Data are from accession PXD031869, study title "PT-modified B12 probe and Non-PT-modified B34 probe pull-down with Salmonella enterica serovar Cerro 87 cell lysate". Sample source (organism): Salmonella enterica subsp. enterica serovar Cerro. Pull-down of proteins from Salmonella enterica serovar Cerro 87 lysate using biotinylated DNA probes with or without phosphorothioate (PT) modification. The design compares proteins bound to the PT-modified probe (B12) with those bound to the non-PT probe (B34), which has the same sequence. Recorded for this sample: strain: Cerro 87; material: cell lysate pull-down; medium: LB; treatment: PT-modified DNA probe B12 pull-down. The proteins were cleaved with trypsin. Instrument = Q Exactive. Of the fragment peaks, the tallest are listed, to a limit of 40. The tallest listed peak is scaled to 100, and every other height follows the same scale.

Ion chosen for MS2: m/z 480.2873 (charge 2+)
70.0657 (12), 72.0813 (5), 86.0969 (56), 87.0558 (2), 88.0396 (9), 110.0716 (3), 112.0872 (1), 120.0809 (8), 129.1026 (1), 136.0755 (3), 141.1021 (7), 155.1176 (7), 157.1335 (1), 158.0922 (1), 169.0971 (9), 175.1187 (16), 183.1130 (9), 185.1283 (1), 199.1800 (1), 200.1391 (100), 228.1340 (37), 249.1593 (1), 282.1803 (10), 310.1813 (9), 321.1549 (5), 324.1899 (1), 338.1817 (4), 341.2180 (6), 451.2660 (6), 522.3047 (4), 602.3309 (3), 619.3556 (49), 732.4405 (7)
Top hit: NILPALYR (secure)
PTMs: none; Elemental formula: C45H74N12O11; Theoretical neutral mass: 958.5600 Da; Error: +0.0 ppm; Explained intensity: 89%; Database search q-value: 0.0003; Stretches of unproven order: N1-I2
Fragment assignments:
ion	m/z
imm. P	70.0657
imm. L/I	86.0969
a1	87.0558
imm. R-NH3	112.0872
imm. Y	136.0755
int PA-CO	141.1021
int AL-CO	157.1335
y1-NH3	158.0922
int PA	169.0971
y1	175.1187
int AL	185.1283
a2	200.1391
b2	228.1340
int LPA	282.1803
y5++	310.1813
y2-NH3	321.1549
b3-NH3	324.1899
y2	338.1817
b3	341.2180
y3	451.2660
y4	522.3047
y5-NH3	602.3309
y5	619.3556
y6	732.4405